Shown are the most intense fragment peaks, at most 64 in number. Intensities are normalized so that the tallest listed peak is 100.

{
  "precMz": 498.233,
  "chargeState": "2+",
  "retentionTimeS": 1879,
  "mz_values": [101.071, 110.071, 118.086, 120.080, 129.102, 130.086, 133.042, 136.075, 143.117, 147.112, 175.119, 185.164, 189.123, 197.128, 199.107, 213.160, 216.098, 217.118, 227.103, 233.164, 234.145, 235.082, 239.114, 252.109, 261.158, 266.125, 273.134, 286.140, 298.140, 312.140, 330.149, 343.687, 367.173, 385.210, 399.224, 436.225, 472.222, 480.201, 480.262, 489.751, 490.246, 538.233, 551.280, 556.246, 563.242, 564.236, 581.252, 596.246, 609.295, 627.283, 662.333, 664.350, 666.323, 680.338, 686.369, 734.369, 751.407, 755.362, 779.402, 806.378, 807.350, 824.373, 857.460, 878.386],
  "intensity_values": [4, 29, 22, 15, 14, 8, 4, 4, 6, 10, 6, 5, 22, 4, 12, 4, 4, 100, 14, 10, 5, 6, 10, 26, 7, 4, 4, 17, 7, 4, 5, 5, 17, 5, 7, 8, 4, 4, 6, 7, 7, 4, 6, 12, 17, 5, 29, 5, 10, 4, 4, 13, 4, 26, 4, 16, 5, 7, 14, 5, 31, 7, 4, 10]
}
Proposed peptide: NHPMTPEAV (confidence 98%)
PTMs: none
Molecular formula: C42H66N12O14S
Theoretical neutral mass: 994.4542 Da
Backbone bonds with an ion: 5 of 8
From protein: Peroxisomal multifunctional enzyme type 2 (HSD17B4, P51659)
Species: Homo sapiens
Neutral mass: 994.451 Da
Cleavage: one end was not made by the enzyme
Order taken from the database: N1-H2, P3-M4, P6-E7
What each peak is: y(1) at 118.086 | y(2) at 189.123 | b(2) at 252.109 | b(4) at 480.201 | b(5) at 581.252 | b(7) at 807.350 | b(8) at 878.386 | b(2)-NH3 at 235.082 | b(5)-H2O at 563.242 | internal-PEA at 298.140 | internal-PMT-H2O at 312.140 | internal-PMT at 330.149 | internal-PMTPE at 556.246 | internal-PMTPEA at 627.283 | Imm-H at 110.071

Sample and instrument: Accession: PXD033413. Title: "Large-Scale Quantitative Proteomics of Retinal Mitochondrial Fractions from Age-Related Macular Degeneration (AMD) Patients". The analysed material came from Homo sapiens. Protein cleavage by trypsin. The mass spectrometer was Orbitrap Fusion Lumos.